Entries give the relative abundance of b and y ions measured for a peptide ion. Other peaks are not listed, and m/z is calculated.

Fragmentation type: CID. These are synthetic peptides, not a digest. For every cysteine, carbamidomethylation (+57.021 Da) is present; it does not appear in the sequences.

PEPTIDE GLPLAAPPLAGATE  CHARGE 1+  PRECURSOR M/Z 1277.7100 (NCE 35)
1) 381.250|1 b4
2) 448.204|1 y5
3) 452.287|1 b5
4) 523.324|1 b6
5) 561.288|1 y6
6) 620.377|2 b7
7) 658.341|2 y7
8) 717.429|1 b8
9) 755.393|100 y8
10) 826.430|10 y9
11) 830.513|6 b9
12) 897.468|4 y10
13) 901.551|21 b10
14) 958.572|4 b11
15) 1010.552|1 y11
16) 1029.609|12 b12
17) 1107.604|36 y12
18) 1130.657|11 b13
19) 1220.688|1 y13

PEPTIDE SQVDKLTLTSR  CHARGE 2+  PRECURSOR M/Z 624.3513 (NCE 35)
1) 175.119|5 y1
2) 216.098|46 b2
3) 262.151|15 y2
4) 279.648|1 b5++
5) 289.169|2 y5++
6) 315.166|22 b3
7) 336.190|4 b6++
8) 345.711|3 y6++
9) 363.199|23 y3
10) 409.758|29 y7++
11) 430.193|54 b4
12) 443.256|2 b8++
13) 467.272|5 y8++
14) 476.283|47 y4
15) 516.806|61 y9++
16) 537.295|8 b10++
17) 558.288|16 b5
18) 577.330|100 y5
19) 580.835|16 y10++
20) 671.372|33 b6
21) 690.414|87 y6
22) 772.420|11 b7
23) 818.509|91 y7
24) 885.504|7 b8
25) 933.536|96 y8
26) 1032.605|62 y9
27) 1073.584|28 b10

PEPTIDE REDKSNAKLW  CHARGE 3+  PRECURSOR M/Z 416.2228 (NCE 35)
1) 201.093|4 b3++
2) 205.097|48 y1
3) 259.160|1 y4++
4) 265.140|2 b4++
5) 286.151|13 b2
6) 308.656|11 b5++
7) 316.182|3 y5++
8) 318.181|14 y2
9) 359.698|14 y6++
10) 365.678|5 b6++
11) 401.178|87 b3
12) 401.196|87 b7++
13) 423.745|5 y7++
14) 446.276|10 y3
15) 465.244|36 b8++
16) 481.259|9 y8++
17) 517.313|26 y4
18) 521.786|100 b9++
19) 529.273|41 b4
20) 616.305|4 b5
21) 631.356|11 y5
22) 718.388|12 y6
23) 730.348|1 b6
24) 801.385|3 b7
25) 846.483|1 y7
26) 929.480|1 b8
27) 961.510|1 y8
28) 1090.553|1 y9

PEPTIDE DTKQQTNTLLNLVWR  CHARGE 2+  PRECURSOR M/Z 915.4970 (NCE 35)
1) 345.177|2 b3
2) 361.198|14 y2
3) 457.285|1 y7++
4) 459.220|1 b8++
5) 460.267|12 y3
6) 473.235|7 b4
7) 515.762|1 b9++
8) 572.304|1 b10++
9) 573.351|11 y4
10) 601.294|3 b5
11) 615.354|1 y10++
12) 629.325|1 b11++
13) 679.383|1 y11++
14) 687.394|29 y5
15) 702.342|2 b6
16) 735.402|1 b13++
17) 743.412|2 y12++
18) 800.478|30 y6
19) 807.460|28 y13++
20) 816.385|3 b7
21) 828.441|1 b14++
22) 857.984|100 y14++
23) 913.562|1 y7
24) 917.432|1 b8
25) 1014.609|18 y8
26) 1030.516|4 b9
27) 1128.652|24 y9
28) 1143.600|6 b10
29) 1229.700|36 y10
30) 1257.643|4 b11
31) 1357.759|30 y11
32) 1370.727|5 b12
33) 1469.796|11 b13
34) 1485.817|18 y12
35) 1613.912|1 y13
36) 1655.875|3 b14